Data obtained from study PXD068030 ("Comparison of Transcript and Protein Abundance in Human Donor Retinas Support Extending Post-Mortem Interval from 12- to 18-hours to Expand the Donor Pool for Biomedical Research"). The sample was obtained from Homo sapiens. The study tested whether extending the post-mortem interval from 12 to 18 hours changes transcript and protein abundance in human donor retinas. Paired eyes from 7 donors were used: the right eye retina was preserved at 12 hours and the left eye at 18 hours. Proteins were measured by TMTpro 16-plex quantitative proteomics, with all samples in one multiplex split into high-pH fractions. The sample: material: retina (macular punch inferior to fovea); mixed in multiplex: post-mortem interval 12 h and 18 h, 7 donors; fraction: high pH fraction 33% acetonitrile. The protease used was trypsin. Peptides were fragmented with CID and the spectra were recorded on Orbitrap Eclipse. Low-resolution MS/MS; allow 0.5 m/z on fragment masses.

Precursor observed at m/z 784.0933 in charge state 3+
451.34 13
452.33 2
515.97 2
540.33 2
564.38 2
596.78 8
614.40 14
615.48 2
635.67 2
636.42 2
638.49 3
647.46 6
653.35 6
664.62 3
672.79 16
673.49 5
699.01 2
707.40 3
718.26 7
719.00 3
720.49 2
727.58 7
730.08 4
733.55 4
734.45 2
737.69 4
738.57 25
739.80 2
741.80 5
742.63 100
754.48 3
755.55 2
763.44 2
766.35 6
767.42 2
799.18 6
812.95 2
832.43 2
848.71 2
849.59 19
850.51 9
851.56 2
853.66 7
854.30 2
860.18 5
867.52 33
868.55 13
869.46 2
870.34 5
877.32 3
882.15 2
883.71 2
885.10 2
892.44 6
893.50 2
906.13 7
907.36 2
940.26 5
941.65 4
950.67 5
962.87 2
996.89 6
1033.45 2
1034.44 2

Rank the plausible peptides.
TNPLNITLPFSFIDYYK(+304.21)
Estimated probability: 0.99

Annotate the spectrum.
451.34 y1+ | 614.40 y2+ | 892.44 y4+ | 742.63 y9++ | 849.59 y11++ | 906.13 y12++ | 540.33 b5+ | 653.35 b6+ | 754.48 b7+ | 867.52 b8+ | 452.33 y1+ isotope | 615.48 y2+ isotope | 755.55 b7+ isotope | 868.55 b8+ isotope | 893.50 y4+ isotope